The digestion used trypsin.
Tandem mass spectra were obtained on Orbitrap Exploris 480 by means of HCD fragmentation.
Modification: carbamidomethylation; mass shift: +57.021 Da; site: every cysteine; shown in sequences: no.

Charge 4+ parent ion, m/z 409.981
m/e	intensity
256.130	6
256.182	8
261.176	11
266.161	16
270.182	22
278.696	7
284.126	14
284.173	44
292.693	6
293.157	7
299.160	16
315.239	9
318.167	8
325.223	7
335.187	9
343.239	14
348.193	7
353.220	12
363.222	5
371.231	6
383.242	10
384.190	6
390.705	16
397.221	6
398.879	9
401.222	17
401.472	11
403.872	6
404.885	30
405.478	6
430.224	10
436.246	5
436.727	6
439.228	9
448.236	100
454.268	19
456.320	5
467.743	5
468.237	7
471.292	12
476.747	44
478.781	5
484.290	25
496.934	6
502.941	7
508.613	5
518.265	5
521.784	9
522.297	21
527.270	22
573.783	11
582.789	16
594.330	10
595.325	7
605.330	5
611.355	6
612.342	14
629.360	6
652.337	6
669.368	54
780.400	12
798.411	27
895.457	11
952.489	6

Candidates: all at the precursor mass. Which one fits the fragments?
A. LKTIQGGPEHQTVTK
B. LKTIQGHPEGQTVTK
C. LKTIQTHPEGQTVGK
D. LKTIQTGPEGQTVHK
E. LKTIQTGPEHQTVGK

D, namely LKTIQTGPEGQTVHK. The b and y ion matches total 7 for A, 8 for B, 8 for C, 18 for D and 14 for E.

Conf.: 0.99
Fragment assignments:
m/z 256.130: int. TGP
m/z 266.161: y2-H2O
m/z 284.126: int. GPE
m/z 284.173: y2
m/z 292.693: b5++
m/z 299.160: y8+++
m/z 315.239: a3
m/z 318.167: y9+++
m/z 325.223: b3-H2O
m/z 335.187: y6++
m/z 343.239: b3
m/z 383.242: y3
m/z 384.190: int. QTGP
m/z 390.705: y7-H2O++
m/z 405.478: precursor-H2O++++
m/z 439.228: y8-H2O++
m/z 448.236: y8++
m/z 456.320: b4
m/z 467.743: y9-H2O++
m/z 468.237: y9-NH3++
m/z 471.292: int. KTIQ
m/z 476.747: y9++
m/z 484.290: y4
m/z 508.613: y14+++
m/z 518.265: y10-H2O++
m/z 527.270: y10++
m/z 582.789: y11-NH3++
m/z 595.325: y5-NH3
m/z 612.342: y5
m/z 652.337: y6-NH3
m/z 669.368: y6
m/z 780.400: y7-H2O
m/z 798.411: y7
m/z 895.457: y8
m/z 952.489: y9